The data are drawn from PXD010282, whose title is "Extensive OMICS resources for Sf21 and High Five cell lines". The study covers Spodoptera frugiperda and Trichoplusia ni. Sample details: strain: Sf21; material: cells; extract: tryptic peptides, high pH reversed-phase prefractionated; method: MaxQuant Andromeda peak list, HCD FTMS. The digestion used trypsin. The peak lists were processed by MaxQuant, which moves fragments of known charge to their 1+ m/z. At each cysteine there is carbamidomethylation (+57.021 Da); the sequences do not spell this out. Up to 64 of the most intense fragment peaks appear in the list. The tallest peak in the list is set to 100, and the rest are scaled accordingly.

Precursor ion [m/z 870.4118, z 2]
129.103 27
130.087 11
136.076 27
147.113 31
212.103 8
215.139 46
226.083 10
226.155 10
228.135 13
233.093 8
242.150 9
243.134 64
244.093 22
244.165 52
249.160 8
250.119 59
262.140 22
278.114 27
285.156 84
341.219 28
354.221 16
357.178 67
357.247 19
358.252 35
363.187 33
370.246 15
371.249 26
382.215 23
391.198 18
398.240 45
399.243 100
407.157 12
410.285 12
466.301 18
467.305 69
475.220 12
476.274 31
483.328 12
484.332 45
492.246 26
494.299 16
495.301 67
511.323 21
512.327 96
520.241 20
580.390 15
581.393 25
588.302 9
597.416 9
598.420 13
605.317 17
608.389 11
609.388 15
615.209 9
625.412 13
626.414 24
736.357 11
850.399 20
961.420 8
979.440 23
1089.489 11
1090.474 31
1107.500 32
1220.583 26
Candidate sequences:
* LENYIQENMELTDK [high]
Molecular formula: C74H118N18O28S
Theoretical neutral mass: 1738.8084 Da
Matched intensity: 36%
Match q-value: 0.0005
Stretches of unproven order: L1-E2
Annotated peaks:
- 129.10: y1-18
- 130.09: y1-17
- 136.08: immonium Y
- 147.11: y1
- 215.14: a2
- 243.13: b2
- 262.14: y2
- 357.18: b3
- 363.19: y3
- 391.20: int NYI
- 407.16: int ENY
- 475.22: int MELT
- 476.27: y4
- 492.25: a4
- 520.24: b4
- 605.32: y5
- 736.36: y6
- 850.40: y7
- 979.44: y8
- 1089.49: y9-18
- 1090.47: y9-17
- 1107.50: y9
- 1220.58: y10